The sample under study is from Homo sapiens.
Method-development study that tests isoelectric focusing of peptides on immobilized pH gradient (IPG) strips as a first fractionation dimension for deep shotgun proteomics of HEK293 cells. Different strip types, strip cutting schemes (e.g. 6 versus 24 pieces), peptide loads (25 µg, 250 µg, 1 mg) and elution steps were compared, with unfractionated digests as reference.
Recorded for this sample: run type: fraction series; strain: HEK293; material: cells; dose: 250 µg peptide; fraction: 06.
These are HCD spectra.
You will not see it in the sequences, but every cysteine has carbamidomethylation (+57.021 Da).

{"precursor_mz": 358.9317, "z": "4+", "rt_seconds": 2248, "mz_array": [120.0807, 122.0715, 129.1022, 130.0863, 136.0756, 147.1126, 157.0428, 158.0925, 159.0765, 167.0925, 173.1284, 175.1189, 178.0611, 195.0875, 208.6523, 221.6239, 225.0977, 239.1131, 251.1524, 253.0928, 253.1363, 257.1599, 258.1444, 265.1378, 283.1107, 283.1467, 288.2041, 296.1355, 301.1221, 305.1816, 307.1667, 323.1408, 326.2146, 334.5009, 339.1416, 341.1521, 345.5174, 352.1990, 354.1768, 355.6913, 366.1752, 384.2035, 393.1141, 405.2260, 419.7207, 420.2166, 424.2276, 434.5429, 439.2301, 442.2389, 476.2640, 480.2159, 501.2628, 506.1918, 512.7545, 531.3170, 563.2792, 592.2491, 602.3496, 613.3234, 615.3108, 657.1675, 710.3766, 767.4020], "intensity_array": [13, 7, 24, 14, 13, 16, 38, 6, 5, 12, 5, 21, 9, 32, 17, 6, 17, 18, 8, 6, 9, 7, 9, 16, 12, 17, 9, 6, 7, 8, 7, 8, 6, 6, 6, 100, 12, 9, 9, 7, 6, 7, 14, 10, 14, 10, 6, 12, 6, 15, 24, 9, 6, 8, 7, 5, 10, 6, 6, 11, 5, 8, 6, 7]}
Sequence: LGHTGEAGPHAMVR
How sure: 99%
Next best: nothing close
Mods: none
Calculated mass: 1431.7041 Da
Intensity explained: 18%
Bond coverage: 9 of 13
From protein: Phosphoribosylformylglycinamidine synthase (PFAS, O15067)
Organism: Homo sapiens
Measured neutral mass: 1431.698 Da
Identified fragments:
ion	m/z
y1-NH3	158.0925
y1	175.1189
y2-NH3	257.1599
y5^2	307.1667
y6^2	355.6913
y7^2	384.2035
y3	405.2260
y8^2	419.7207
y4	476.2640
y10^2	512.7545
y11^2	563.2792
y5	613.3234
y6	710.3766
y7	767.4020